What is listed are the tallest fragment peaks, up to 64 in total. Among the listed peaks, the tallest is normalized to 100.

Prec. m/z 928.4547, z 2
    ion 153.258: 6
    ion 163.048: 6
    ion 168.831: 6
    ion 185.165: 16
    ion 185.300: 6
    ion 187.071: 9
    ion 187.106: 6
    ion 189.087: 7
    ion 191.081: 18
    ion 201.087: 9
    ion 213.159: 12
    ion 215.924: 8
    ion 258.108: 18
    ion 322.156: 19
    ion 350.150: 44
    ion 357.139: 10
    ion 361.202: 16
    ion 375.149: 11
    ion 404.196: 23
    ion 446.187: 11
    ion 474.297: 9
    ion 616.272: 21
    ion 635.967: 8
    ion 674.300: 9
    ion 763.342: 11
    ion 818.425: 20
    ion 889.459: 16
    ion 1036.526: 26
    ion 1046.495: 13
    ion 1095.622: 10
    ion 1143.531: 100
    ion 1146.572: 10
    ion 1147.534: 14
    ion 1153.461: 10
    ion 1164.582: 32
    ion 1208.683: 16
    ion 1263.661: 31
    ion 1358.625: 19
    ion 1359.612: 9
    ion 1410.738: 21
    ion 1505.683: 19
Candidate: STGEAFVQFASQEIAE[+14.0157]K [high]
Theoretical neutral mass: 1854.9000 Da; Share of listed intensity explained: 35%; Backbone bonds with an ion: 10 of 16; Measured neutral mass: 1854.895 Da; Stretches of unproven order: S1-T2, G3-E4, S11-E13, A15-K17
Fragment annotation: 1164.582 = y10+ | 1263.661 = y11+ | 1036.526 = y9+ | 1410.738 = y12+ | 818.425 = y7+ | 258.108 = internal GEA | 889.459 = y8+ | 361.202 = y3+ | 446.187 = b5+ | 375.149 = b4+ | 1146.572 = y10-H2O+ | 357.139 = b4-H2O+ | 474.297 = y4+ | 189.087 = b2+

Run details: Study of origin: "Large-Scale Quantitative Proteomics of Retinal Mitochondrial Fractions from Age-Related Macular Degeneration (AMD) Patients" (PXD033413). This one is from Homo sapiens. Recorded for this sample: material: retinal pigment epithelium, organelle-enriched fraction; clinical group: early AMD (Minnesota Grading System stage 2). Peptides were produced with trypsin as the protease. Acquired on Orbitrap Fusion Lumos.